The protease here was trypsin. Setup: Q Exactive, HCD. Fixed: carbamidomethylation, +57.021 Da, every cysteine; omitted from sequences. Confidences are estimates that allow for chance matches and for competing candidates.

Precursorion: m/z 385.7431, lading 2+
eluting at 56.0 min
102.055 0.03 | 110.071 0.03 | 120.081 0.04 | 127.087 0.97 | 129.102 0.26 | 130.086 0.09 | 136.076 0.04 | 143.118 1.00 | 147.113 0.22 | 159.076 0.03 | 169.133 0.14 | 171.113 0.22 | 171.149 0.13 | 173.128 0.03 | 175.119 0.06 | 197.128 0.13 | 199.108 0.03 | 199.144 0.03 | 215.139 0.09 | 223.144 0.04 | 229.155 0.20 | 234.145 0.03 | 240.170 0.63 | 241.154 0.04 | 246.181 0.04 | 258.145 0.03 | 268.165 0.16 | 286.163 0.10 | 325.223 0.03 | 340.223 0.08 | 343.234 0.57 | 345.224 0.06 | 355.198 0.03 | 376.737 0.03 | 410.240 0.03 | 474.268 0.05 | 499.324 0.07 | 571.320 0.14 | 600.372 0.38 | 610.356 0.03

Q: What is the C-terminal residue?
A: Residue: lysine (K).

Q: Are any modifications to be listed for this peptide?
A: The answer is no.

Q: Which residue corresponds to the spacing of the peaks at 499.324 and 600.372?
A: The gap amounts to 101.048; the matching residue is threonine (T) at residue mass 101.048.

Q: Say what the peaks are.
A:
y1: 147.113
y2: 246.181
y3: 343.234
y5: 499.324
y6: 600.372
b2: 171.113
y1-H2O: 129.102
y1-NH3: 130.086
y2-NH3: 229.155
y3-H2O: 325.223
b5-H2O: 410.240
a2: 143.118
precursor-H2O^2: 376.737
internal-TG: 159.076
internal-VP-CO: 169.133
internal-VP: 197.128
internal-VTG: 258.145
internal-TGVP: 355.198

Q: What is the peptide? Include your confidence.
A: AVTGVPVK (very high, 99%)

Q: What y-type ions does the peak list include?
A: y1, y2, y3, y5 and y6.

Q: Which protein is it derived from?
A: Elafin (PI3, P19957), residues 23 to 30.

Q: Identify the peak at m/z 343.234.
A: m/z 343.234 is identified as y3, representing the last 3 residues (PVK), charge 1+.

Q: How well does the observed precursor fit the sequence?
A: The theoretical value, m/z 385.7422, yields a relative error of +2.4 ppm.